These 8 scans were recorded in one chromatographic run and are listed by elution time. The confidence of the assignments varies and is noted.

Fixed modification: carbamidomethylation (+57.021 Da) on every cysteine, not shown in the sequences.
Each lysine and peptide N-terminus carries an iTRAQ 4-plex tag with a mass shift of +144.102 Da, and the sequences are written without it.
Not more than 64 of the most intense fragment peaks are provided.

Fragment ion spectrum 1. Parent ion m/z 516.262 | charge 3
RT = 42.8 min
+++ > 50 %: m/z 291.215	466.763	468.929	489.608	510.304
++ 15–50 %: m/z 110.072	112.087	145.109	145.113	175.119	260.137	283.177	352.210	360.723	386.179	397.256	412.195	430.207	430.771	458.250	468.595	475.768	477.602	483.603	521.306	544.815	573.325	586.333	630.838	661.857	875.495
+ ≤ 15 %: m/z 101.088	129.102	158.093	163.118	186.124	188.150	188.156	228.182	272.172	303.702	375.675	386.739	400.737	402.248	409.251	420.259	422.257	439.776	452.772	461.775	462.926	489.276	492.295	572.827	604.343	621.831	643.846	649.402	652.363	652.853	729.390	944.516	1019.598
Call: DTS(ph)PEKTEK, probability 0.98
Modifications: phosphorylation on S3
Formula: C54[13C]9H108N14[15N]3O25P
Theoretical neutral mass: 1545.7653 Da
Matched peaks: {"y6++": 510.304, "y1": 291.215, "y4++": 397.256, "p-H3PO4+++": 483.603, "b3-H3PO4": 430.207, "b1": 260.137, "y3": 521.306, "y7-H3PO4++": 544.815, "intact tag": 145.109, "y2-H2O": 402.248, "y2": 420.259, "y5++": 461.775, "y5-H2O++": 452.772, "internal PEKTE": 729.390, "y6": 1019.598}

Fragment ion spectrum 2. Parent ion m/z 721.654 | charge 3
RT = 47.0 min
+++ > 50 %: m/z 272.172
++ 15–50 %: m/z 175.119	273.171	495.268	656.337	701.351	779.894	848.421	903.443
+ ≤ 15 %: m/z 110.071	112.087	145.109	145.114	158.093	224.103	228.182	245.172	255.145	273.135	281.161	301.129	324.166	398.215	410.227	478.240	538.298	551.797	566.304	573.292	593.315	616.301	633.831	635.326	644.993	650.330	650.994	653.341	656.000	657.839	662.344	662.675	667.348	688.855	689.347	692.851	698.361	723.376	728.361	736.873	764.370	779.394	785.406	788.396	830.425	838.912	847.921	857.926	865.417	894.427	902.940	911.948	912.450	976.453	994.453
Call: QHYQKET(ph)ESAPGS(ph)PR, probability 0.99
Modifications: phosphorylation on T7 and phosphorylation on S13
Formula: C80[13C]6H137N25[15N]2O34P2
Theoretical neutral mass: 2161.9438 Da
Matched peaks: {"y2": 272.172, "y1": 175.119, "b4": 701.351, "y5-H3PO4": 495.268, "b1": 273.171, "imm. H": 110.071, "intact tag": 145.109, "b6++": 551.797, "a1": 245.172, "y6-H3PO4": 566.304, "b10-H3PO4++": 736.873, "b2": 410.227, "y2-NH3": 255.145, "y7-H3PO4": 653.341, "internal HY": 301.129, "b3": 573.292, "internal HY-CO": 273.135, "y1-NH3": 158.093, "y4-H3PO4": 398.215, "imm. R-NH3": 112.087, "b7-H3PO4++": 593.315, "b11-H3PO4++": 785.406, "b8-H3PO4++": 657.839}

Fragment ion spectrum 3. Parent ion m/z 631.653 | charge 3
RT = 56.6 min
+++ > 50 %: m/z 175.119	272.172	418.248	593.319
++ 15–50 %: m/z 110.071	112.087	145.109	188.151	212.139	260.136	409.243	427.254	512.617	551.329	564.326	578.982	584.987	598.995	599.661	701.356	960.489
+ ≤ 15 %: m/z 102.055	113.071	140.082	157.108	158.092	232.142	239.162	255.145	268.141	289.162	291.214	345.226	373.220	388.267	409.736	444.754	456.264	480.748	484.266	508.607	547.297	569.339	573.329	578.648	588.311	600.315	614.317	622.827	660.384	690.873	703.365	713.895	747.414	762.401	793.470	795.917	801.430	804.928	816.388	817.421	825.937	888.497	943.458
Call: DITNTRDQRPLS(ph)PR, probability 0.99
Modifications: phosphorylation on S12
Formula: C72[13C]3H130N26[15N]O28P
Theoretical neutral mass: 1891.9387 Da
Matched peaks: {"y2": 272.172, "y7-H3PO4++": 418.248, "y1": 175.119, "b1": 260.136, "imm. R-NH3": 112.087, "p-H3PO4+++": 598.995, "b7": 960.489, "y5-H3PO4": 551.329, "intact tag": 145.109, "y2-NH3": 255.145, "b7++": 480.748, "b12-H3PO4++": 762.401, "y1-NH3": 158.092, "b2": 373.220, "b9-NH3++": 614.317, "a1": 232.142, "b4": 588.311, "b9++": 622.827, "a2": 345.226, "b7-NH3": 943.458, "y1-H2O": 157.108}

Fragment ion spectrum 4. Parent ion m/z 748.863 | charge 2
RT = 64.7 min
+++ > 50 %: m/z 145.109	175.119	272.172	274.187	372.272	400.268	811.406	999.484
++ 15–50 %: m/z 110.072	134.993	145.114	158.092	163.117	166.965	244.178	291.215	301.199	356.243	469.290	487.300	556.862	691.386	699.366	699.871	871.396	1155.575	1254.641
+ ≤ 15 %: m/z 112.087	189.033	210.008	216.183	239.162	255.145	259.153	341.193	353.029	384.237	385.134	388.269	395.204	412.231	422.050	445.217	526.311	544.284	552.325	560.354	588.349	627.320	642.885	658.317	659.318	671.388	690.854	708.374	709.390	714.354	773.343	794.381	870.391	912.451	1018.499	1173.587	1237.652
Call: VGVSTPSSGAAS(ph)PR, probability 0.98
Modifications: phosphorylation on S12
Formula: C56[13C]3H102N18[15N]O24P
Theoretical neutral mass: 1495.7154 Da
Matched peaks: {"y2": 272.172, "b3": 400.268, "y1": 175.119, "intact tag": 145.109, "a3": 372.272, "y11-H3PO4": 999.484, "y9-H3PO4": 811.406, "y13-H3PO4": 1155.575, "p-H3PO4++": 699.871, "b2": 301.199, "b1": 244.178, "b4": 487.300, "b4-H2O": 469.290, "y1-NH3": 158.092, "imm. R-NH3": 112.087, "y2-NH3": 255.145, "a1": 216.183, "y8-H3PO4": 714.354, "y7-H3PO4": 627.320, "b5": 588.349, "y4-H3PO4": 412.231, "y3-H3PO4": 341.193, "y10-H3PO4": 912.451, "a5": 560.354}

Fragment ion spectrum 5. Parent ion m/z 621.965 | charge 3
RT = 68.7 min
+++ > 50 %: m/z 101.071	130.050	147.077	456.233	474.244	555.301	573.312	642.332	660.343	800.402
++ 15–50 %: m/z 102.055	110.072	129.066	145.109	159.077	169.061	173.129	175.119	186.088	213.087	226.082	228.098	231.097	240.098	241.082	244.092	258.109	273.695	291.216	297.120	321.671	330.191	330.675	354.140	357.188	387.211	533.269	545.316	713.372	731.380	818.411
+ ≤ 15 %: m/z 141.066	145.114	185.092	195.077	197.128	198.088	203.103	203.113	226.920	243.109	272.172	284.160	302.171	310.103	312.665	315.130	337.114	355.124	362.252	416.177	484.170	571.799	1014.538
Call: GQGSVSASITEGQQNEQ, probability 0.99
Modifications: only the fixed ones
Formula: C71[13C]3H122N23[15N]O32
Theoretical neutral mass: 1862.8728 Da
Matched peaks: {"b8-H2O": 800.402, "y1": 147.077, "y1-NH3": 130.050, "b4": 474.244, "b6-H2O": 642.332, "b4-H2O": 456.233, "b5": 573.312, "b5-H2O": 555.301, "b6": 660.343, "imm. Q": 101.071, "b7-H2O": 713.372, "imm. E": 102.055, "b8": 818.411, "internal TE": 231.097, "b7": 731.380, "internal NE-H2O": 226.082, "y2-H2O": 258.109, "internal EGQ-H2O": 297.120, "internal QG": 186.088, "y1-H2O": 129.066, "b3": 387.211, "a5": 545.316, "intact tag": 145.109, "internal NE": 244.092, "b2": 330.191, "internal SA": 159.077, "internal TE-H2O": 213.087, "internal SIT": 302.171, "internal EGQ": 315.130, "internal SIT-H2O": 284.160, "internal QN": 243.109, "internal TEGQ": 416.177, "b10-H2O": 1014.538, "internal TE-CO": 203.103, "internal SA-H2O": 141.066}

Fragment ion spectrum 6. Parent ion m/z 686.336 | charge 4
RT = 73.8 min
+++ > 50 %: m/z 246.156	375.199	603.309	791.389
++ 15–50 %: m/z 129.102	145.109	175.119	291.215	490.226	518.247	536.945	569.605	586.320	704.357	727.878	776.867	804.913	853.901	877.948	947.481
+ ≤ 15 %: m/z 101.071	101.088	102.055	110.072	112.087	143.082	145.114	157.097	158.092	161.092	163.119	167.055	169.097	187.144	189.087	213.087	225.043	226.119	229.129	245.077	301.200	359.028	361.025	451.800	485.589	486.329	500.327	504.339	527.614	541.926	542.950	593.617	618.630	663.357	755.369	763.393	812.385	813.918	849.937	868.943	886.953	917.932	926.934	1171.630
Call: SKPEESRS(ph)PGEATAGVSTLDEAR, probability 0.80 or SKPEES(ph)RSPGEATAGVSTLDEAR, probability 0.20
The fragments leave the site open.
Matched peaks (best match): {"y7": 791.389, "y2": 246.156, "y3": 375.199, "y5": 603.309, "y4": 490.226, "y1": 175.119, "y6": 704.357, "b8-H3PO4++": 586.320, "b15-H3PO4++": 877.948, "internal GV-CO": 129.102, "y9": 947.481, "b13-H2O++": 853.901, "b11+++": 518.247, "intact tag": 145.109, "b11++": 776.867, "b11-H3PO4++": 727.878, "b2": 504.339, "internal ST-CO": 161.092, "b15++": 926.934, "b12-H3PO4++": 763.393, "y1-NH3": 158.092, "imm. E": 102.055, "internal ST": 189.087, "internal DE": 245.077, "b3++": 301.200, "b13-H3PO4++": 813.918, "b12++": 812.385, "imm. R-NH3": 112.087, "internal GV": 157.097, "y2-NH3": 229.129, "b8-H3PO4": 1171.630, "b2-H2O": 486.329, "b15-H2O++": 917.932, "b12+++": 541.926, "b10-H3PO4++": 663.357}

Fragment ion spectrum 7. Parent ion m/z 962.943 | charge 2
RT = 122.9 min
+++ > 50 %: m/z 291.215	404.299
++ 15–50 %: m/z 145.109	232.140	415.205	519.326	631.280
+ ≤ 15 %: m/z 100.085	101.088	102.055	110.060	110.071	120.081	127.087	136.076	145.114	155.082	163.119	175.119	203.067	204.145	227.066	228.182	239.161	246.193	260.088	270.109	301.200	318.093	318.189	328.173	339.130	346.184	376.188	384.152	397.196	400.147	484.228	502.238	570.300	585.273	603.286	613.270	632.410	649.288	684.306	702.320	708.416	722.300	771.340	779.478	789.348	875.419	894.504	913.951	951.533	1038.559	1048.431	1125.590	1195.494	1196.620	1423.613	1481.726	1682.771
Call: SNS(ph)SEASSGDFLDLK, probability 0.80 or SNSS(ph)EASSGDFLDLK, probability 0.15
The fragments leave the site open.
Matched peaks (best match): {"y2": 404.299, "y1": 291.215, "b3-H3PO4": 415.205, "intact tag": 145.109, "b5-H3PO4": 631.280, "y3": 519.326, "b1": 232.140, "b2": 346.184, "imm. F": 120.081, "y5": 779.478, "b6-H3PO4": 702.320, "b10-H3PO4": 1048.431, "b4-H3PO4": 502.238, "a1": 204.145, "y4": 632.410, "y9": 1125.590, "y7": 951.533, "p-H3PO4++": 913.951, "b13-H3PO4": 1423.613, "y8": 1038.559, "imm. E": 102.055, "y10": 1196.620, "a2": 318.189, "b7-H3PO4": 789.348, "b11-H3PO4": 1195.494, "internal SGD": 260.088, "internal DFL": 376.188, "y6": 894.504, "b2-H2O": 328.173, "y13-H3PO4": 1481.726}

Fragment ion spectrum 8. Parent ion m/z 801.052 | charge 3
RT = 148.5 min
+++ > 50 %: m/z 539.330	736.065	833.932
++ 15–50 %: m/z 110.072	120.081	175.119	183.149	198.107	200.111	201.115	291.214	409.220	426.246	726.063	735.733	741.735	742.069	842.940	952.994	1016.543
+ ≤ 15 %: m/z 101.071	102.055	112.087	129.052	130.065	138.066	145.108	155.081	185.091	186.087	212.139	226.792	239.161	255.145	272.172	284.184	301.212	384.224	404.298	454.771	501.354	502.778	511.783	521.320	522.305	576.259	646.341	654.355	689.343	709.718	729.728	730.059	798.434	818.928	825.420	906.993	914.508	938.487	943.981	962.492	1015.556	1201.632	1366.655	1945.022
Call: RPGSS(ph)RPAS(ph)WTLFDLPGPR, probability 0.50 or RPGS(ph)SRPAS(ph)WTLFDLPGPR, probability 0.35 or RPGSS(ph)RPASWT(ph)LFDLPGPR, probability 0.05
The fragments leave the site open.
Matched peaks (best match): {"y5": 539.330, "y4": 426.246, "imm. F": 120.081, "y4-NH3": 409.220, "y1": 175.119, "y8": 914.508, "y9": 1015.556, "y2-NH3": 255.145, "intact tag": 145.108, "y10": 1201.632, "y6": 654.355, "y2": 272.172, "imm. R-NH3": 112.087, "b6-H3PO4++": 384.224, "y5-NH3": 522.305, "b1": 301.212}

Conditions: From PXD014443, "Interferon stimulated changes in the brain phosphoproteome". This sample is of Mus musculus origin. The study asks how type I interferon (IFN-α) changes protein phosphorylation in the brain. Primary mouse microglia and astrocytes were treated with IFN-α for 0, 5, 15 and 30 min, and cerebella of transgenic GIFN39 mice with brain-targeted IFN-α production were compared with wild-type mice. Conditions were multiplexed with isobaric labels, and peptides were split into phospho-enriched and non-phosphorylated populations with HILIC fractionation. Experimental condition: material: primary astrocytes; extract: singly phosphorylated peptides; fraction: 2. enzyme=trypsin. Which instrument? Q Exactive.